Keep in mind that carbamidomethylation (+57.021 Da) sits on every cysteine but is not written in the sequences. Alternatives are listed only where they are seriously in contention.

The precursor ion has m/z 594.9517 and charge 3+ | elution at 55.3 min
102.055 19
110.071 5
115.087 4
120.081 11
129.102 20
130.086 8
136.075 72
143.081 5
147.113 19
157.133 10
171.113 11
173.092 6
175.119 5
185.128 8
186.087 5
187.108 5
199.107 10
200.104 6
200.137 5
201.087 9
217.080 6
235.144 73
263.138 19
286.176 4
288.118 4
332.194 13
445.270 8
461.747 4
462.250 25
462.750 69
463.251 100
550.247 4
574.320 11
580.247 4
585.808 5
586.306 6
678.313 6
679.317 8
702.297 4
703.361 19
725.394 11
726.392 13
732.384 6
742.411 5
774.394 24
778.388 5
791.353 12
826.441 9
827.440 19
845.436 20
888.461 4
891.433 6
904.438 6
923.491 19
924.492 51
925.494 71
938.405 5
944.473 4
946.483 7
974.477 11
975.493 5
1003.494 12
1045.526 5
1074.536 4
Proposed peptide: VYSEASTAEAAEEIGQK
Estimated confidence: 0.99
Modifications: none; Calculated mass: 1781.8319 Da; Precursor mass error: +0.7 ppm; Intensity explained: 38%; Neutral mass: 1781.833 Da
Matched peaks:
- immonium E, 102.055
- y1-18, 129.102
- y1-17, 130.086
- immonium Y, 136.075
- y1, 147.113
- a2, 235.144
- b2, 263.138
- int. SEA, 288.118
- y3, 332.194
- y4, 445.270
- b5, 550.247
- y5, 574.320
- y6, 703.361
- y7, 774.394
- b8-18, 791.353
- y8, 845.436
- b9, 938.405
- y9, 974.477
- y10, 1045.526

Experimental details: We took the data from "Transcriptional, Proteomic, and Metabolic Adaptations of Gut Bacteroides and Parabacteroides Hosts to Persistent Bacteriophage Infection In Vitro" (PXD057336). Digestion enzyme: trypsin. Note that the data were acquired on Orbitrap Exploris 480 with HCD fragmentation.